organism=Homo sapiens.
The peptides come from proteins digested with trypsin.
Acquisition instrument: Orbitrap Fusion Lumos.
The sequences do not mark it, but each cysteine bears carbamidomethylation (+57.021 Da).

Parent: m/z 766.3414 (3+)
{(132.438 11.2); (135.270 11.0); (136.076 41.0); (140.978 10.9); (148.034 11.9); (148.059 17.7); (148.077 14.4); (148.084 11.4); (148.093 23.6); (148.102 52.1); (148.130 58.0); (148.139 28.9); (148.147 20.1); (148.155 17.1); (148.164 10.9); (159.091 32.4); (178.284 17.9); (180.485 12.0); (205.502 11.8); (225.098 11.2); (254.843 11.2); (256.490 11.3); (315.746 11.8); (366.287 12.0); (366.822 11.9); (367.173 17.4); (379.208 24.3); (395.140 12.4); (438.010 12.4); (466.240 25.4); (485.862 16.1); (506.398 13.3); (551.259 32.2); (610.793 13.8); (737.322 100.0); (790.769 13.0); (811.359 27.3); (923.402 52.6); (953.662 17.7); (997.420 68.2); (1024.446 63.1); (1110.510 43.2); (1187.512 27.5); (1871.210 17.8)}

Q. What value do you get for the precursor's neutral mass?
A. 2296.002 Da, calculated as (m/z − 1.00728) × 3.

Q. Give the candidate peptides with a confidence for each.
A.
  HSAAVTEDGELYTWGEGDFGR	near certain, 99%

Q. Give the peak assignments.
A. Imm-Y (136.076), Imm-W (159.091), b2 (225.098), b4 (367.173), y3 (379.208), b5 (466.240), y5 (551.259), y7 (737.322), b8 (811.359), y8 (923.402), b10 (997.420), y9 (1024.446), b11 (1110.510), y10 (1187.512)

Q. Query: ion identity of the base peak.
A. The peak at m/z 737.322 is the ion y7, which here means the last 7 residues (GEGDFGR), charge 1+.

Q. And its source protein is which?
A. Probable E3 ubiquitin-protein ligase HERC1 (HERC1, Q15751), residues 522 to 542.

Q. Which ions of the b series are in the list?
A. b2, b4, b5, b8, b10 and b11.